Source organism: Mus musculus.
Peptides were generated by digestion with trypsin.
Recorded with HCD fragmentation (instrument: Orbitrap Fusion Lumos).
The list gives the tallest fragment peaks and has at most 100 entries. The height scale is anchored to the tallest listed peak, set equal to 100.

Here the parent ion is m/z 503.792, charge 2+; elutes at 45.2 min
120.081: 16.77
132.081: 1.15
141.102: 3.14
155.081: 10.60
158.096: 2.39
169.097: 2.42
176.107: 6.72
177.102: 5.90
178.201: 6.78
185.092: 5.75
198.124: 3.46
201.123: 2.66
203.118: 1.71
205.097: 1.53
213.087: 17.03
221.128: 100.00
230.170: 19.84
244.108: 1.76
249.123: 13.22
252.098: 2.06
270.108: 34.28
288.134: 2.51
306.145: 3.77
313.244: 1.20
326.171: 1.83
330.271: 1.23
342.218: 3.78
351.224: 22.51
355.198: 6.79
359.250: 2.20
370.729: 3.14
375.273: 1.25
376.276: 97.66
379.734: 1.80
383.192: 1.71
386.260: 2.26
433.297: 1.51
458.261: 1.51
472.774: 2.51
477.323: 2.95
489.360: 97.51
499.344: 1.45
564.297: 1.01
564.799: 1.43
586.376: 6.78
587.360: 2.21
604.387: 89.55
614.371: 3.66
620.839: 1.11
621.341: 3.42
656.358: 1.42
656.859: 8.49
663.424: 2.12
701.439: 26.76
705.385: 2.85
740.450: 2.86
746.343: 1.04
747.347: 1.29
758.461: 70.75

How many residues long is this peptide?
7 amino acid residues.

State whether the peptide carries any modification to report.
Yes, list a TMT 6/10/11-plex tag on K7.

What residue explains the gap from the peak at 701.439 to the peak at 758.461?
For a gap of 57.022, the match is glycine (G), with residue mass 57.021.

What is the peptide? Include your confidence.
TFGPDLK(+229.16) [highly likely]

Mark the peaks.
[(376.276, "y1"), (489.360, "y2"), (604.387, "y3"), (701.439, "y4"), (351.224, "y4++"), (758.461, "y5"), (379.734, "y5++"), (249.123, "b2"), (306.145, "b3"), (359.250, "y1-NH3"), (586.376, "y3-H2O"), (587.360, "y3-NH3"), (342.218, "y4-H2O++"), (740.450, "y5-H2O"), (370.729, "y5-H2O++"), (288.134, "b3-H2O"), (221.128, "a2"), (155.081, "GP internal"), (177.102, "FG-CO internal"), (185.092, "PD-CO internal"), (205.097, "FG internal"), (213.087, "PD internal"), (270.108, "GPD internal"), (326.171, "PDL internal"), (383.192, "GPDL internal"), (120.081, "F immonium"), (230.170, "whole tag")]

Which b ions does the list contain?
b2 and b3.

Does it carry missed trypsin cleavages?
No missed cleavages.